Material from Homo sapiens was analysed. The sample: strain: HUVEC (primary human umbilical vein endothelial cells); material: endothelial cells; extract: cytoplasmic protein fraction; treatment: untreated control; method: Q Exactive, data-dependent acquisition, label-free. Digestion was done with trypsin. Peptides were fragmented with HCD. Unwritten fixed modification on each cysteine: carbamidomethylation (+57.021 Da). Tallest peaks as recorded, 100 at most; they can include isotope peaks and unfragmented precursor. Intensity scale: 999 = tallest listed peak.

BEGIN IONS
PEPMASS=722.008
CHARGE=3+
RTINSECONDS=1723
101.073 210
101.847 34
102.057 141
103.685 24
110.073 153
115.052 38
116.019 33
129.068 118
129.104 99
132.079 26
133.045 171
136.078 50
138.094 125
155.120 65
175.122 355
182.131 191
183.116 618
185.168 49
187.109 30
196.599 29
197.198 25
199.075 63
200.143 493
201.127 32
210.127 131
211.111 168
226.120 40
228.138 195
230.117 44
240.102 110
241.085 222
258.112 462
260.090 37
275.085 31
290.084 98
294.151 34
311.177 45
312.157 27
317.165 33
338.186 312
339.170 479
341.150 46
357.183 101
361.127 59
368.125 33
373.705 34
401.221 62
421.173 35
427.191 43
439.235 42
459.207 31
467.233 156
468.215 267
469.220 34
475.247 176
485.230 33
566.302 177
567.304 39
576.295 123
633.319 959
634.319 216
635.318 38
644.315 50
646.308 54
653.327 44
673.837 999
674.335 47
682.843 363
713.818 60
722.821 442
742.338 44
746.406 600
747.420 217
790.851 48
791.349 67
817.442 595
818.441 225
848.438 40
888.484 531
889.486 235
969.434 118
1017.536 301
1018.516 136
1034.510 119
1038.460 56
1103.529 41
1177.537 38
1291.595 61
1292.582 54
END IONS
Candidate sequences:
* KVQEVSSDGGCEAALGTHYR (near certain)
Formula: C89H142N28O33S
Explained intensity: 46%
Protein match: Putative FERM domain-containing protein FRMD8P1 (FRMD8P1, Q9BZ68)
Order taken from the database: K1-V5, S6-D8, G9-C11
Interpreted peaks:
175.122: y1+
338.186: y2+
475.247: y3+
576.295: y4+
633.319: y5+
317.165: y5++
746.406: y6+
373.705: y6++
817.442: y7+
888.484: y8+
1017.536: y9+
1291.595: y12+
646.308: y12++
790.851: y15++
260.090: SDG internal
275.085: GGC internal
339.170: VQE-H2O internal
357.183: VQE internal
459.207: GTHY internal
101.073: Imm-Q
102.057: Imm-E
110.073: Imm-H
133.045: Imm-C(cam)
136.078: Imm-Y
634.319: y5+ 13C
635.318: y5+ 13C2
791.349: y15++ 13C
818.441: y7+ 13C
889.486: y8+ 13C